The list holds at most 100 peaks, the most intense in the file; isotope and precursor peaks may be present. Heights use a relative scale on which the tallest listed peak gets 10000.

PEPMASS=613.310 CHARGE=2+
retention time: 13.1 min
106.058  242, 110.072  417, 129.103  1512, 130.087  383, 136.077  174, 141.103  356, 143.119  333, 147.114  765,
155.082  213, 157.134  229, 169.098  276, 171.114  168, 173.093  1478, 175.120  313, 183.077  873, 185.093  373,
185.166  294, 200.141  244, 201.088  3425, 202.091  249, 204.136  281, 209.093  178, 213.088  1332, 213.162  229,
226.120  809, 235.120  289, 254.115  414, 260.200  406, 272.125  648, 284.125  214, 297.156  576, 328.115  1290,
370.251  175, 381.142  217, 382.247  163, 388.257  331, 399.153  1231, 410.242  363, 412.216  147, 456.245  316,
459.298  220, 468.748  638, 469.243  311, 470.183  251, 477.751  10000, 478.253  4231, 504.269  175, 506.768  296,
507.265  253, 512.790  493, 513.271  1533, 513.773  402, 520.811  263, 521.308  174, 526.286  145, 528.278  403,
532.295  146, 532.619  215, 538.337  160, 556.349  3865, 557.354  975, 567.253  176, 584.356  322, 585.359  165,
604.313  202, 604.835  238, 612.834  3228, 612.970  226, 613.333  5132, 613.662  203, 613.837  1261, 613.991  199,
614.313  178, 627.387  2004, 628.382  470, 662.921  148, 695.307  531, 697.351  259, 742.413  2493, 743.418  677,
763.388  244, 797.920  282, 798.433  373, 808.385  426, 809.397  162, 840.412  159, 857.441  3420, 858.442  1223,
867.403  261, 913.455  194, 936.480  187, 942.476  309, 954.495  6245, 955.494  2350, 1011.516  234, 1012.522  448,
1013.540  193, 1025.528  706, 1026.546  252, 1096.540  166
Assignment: EAAPDDAPAQLK
Estimated confidence: near certain, 99%
Runners-up: none close
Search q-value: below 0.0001
Order not fixed by the main ion series: E1-A2
Fragment ions: 129.103 -> y1-H2O; 130.087 -> y1-NH3; 141.103 -> int AP-CO; 147.114 -> y1; 169.098 -> int AP; 173.093 -> a2; 183.077 -> b2-H2O; 185.093 -> int PD-CO; 201.088 -> b2; 202.091 -> b2 M+1; 213.088 -> int PD; 254.115 -> b3-H2O; 260.200 -> y2; 272.125 -> b3; 284.125 -> int APD; 297.156 -> int PAQ; 328.115 -> int PDD; 388.257 -> y3; 399.153 -> int APDD; 410.242 -> int PAQL; 459.298 -> y4; 468.748 -> y9-H2O^2; 469.243 -> y9-NH3^2; 477.751 -> y9^2; 478.253 -> y9^2 M+1; 504.269 -> y10-H2O^2; 513.271 -> y10^2; 513.773 -> y10^2 M+1; 556.349 -> y5; 557.354 -> y5 M+1; 627.387 -> y6; 742.413 -> y7; 743.418 -> y7 M+1; 840.412 -> y8-NH3; 857.441 -> y8; 858.442 -> y8 M+1; 936.480 -> y9-H2O; 954.495 -> y9; 955.494 -> y9 M+1; 1025.528 -> y10

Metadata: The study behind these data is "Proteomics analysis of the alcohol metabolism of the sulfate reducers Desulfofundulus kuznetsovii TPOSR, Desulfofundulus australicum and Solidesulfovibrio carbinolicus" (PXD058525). The sample: material: cells; genotype: wild type; treatment: electron donor: ethanol; dose: 20 mM; medium: sulfate basal medium with cobalt and vitamin B12; time: mid-exponential phase. Enzymatic digestion was performed using trypsin. Fragmentation was carried out by HCD, with Orbitrap Exploris 480 as the instrument.